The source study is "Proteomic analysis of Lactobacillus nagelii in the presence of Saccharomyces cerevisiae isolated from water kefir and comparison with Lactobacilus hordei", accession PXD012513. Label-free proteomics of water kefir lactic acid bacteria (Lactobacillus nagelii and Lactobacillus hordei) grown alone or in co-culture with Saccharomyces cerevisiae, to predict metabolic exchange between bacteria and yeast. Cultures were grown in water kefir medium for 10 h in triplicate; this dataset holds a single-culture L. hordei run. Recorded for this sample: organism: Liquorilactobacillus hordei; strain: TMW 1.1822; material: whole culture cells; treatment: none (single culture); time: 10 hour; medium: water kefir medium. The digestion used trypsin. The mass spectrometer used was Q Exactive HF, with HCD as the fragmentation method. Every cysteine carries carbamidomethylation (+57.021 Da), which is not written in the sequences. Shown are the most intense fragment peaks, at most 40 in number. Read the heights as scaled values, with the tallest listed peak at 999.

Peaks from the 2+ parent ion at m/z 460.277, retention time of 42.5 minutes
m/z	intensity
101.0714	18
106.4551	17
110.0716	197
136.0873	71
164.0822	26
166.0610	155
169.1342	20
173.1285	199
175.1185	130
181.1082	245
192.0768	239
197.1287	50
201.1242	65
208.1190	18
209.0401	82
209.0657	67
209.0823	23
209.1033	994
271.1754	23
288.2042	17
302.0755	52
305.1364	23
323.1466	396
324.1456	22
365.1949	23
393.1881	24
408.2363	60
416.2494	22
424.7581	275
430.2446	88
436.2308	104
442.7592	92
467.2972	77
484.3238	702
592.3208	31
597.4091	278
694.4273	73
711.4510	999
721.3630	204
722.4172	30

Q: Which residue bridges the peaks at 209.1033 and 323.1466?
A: For a gap of 114.0433, the match is asparagine (N), with residue mass 114.0429.

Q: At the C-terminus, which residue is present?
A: It is arginine (R).

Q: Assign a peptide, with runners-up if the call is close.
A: AHNIPVLR 0.99

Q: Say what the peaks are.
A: 110.0716 imm. H | 169.1342 int(PV-CO) | 175.1185 y1 | 181.1082 a2 | 197.1287 int(PV) | 209.1033 b2 | 271.1754 y2-NH3 | 288.2042 y2 | 305.1364 b3-H2O | 323.1466 b3 | 365.1949 int(HNI) | 408.2363 a4 | 416.2494 y7-NH3^2+ | 424.7581 y7^2+ | 436.2308 b4 | 467.2972 y4-NH3 | 484.3238 y4 | 597.4091 y5 | 694.4273 y6-NH3 | 711.4510 y6

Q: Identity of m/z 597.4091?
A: mz=597.4091; ion=y5; description=the last 5 residues (IPVLR), charge 1+